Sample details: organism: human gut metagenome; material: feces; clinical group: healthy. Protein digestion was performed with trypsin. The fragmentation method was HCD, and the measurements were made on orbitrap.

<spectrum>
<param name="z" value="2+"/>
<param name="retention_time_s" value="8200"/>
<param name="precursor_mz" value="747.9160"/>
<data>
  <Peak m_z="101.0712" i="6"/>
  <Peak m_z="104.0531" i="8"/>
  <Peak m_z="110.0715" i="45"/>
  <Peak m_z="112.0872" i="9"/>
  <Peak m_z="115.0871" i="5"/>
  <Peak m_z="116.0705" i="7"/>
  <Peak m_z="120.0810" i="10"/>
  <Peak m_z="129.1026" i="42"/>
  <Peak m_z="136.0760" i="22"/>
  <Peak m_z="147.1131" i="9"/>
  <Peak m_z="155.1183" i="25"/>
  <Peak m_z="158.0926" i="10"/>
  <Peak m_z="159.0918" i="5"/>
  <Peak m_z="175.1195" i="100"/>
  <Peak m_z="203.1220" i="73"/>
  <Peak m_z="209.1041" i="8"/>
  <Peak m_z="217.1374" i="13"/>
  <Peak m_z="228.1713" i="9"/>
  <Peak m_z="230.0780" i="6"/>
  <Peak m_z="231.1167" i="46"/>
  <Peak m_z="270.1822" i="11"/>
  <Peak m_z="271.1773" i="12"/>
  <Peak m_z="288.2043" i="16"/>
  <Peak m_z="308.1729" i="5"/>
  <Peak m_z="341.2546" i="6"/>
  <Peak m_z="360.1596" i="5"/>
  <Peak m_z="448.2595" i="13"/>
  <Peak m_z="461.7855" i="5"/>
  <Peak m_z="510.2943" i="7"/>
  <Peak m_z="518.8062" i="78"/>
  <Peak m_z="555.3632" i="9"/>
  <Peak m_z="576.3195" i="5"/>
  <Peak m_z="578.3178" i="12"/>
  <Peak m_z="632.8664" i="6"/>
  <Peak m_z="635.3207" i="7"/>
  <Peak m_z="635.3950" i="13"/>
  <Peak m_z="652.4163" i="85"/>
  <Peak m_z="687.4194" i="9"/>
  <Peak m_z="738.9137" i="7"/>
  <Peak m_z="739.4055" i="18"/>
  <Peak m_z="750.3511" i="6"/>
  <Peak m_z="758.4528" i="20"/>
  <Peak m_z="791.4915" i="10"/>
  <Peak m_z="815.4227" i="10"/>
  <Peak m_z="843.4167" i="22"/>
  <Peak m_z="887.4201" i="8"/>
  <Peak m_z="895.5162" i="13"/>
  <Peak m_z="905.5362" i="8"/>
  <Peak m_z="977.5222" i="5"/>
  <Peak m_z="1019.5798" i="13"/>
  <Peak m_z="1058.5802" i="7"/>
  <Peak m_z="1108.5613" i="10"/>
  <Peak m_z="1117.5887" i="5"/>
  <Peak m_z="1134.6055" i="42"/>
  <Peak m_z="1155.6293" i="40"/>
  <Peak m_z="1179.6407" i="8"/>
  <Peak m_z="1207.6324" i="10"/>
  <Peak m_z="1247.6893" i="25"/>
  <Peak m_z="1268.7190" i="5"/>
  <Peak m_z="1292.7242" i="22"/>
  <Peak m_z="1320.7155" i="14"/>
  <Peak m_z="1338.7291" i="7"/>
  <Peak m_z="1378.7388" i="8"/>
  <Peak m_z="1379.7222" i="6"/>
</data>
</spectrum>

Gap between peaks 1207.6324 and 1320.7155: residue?
They sit 113.0831 apart, and that matches leucine or isoleucine (L/I) (residue mass 113.0841).

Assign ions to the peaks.
y1+ +R 175.1195, y2+ +L 288.2043, y5+ +PAV 555.3632, y6+ +P 652.4163, y8++ +NR 461.7855, y9++ +N 518.8062, y10++ +D 576.3195, y11++ +I 632.8664, b2+ +VM 231.1167, b7+ 843.4167, b10+ +PPA 1108.5613, b11+ +V 1207.6324, b12+ +L 1320.7155, y1-NH3+ 158.0926, y2-NH3+ 271.1773, y6-NH3+ 635.3950, y7-NH3+ 791.4915, y8-NH3+ 905.5362, y9-NH3+ 1019.5798, y9-NH3++ 510.2943, y10-NH3+ 1134.6055, y11-NH3+ 1247.6893, y12-NH3+ 1378.7388, a2+ 203.1220, a7+ 815.4227, a11+ 1179.6407, a12+ 1292.7242, p-H2O++ 738.9137, p-NH3++ 739.4055, internal DN 230.0780, internal MID 360.1596, immonium M 104.0531, immonium R-NH3 112.0872

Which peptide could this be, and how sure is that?
1) VMIDNNRPPAVLR | confident

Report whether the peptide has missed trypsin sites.
There are none.

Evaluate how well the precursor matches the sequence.
The calculated m/z equals 747.9141; accordingly, the error equals +2.5 ppm.

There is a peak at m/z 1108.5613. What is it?
The peak at m/z 1108.5613 is b10+: the first 10 residues (VMIDNNRPPA), charge 1+.